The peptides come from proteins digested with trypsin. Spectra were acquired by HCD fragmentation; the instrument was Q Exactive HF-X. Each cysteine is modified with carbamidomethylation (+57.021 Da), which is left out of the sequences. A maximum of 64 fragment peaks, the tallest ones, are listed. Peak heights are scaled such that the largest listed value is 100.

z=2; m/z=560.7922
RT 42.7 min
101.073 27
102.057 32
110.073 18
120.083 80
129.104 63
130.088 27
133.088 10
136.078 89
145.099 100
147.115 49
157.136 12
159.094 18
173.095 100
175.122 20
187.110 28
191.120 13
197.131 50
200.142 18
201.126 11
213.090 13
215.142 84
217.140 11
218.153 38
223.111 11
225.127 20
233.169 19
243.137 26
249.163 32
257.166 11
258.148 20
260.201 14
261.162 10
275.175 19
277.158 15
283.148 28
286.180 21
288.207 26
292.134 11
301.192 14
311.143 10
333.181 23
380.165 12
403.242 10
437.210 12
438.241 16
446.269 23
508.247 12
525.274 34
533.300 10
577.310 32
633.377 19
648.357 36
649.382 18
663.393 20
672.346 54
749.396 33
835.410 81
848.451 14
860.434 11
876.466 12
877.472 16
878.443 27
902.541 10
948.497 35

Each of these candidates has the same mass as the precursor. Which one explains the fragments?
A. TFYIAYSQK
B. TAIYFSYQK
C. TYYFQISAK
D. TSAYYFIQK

B
b and y ions matched: 3 for A, 9 for B, 2 for C and 2 for D.

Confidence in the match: strong
Peaks accounted for: b2 (173.095); a2 (145.099); Y immonium (136.078); y6 (835.410); F immonium (120.083); y1-H2O (129.104); y5 (672.346); y1 (147.115); y7 (948.497); y4 (525.274); internal IY-CO (249.163); internal YF-CO (283.148); Q immonium (101.073); y1-NH3 (130.088); b3 (286.180); y2-NH3 (258.148); y2 (275.175); y3 (438.241); internal IY (277.158); y4-NH3 (508.247); internal YQ (292.134); y2-H2O (257.166); internal YF (311.143)
Probably mixed in: ELETAMLDAK, charge 2, m/z 560.79; its peaks: y2 (218.153); b2 (243.137); y3 (333.181); y4 (446.269); y5 (577.310); y7 (749.396); y8 (878.443)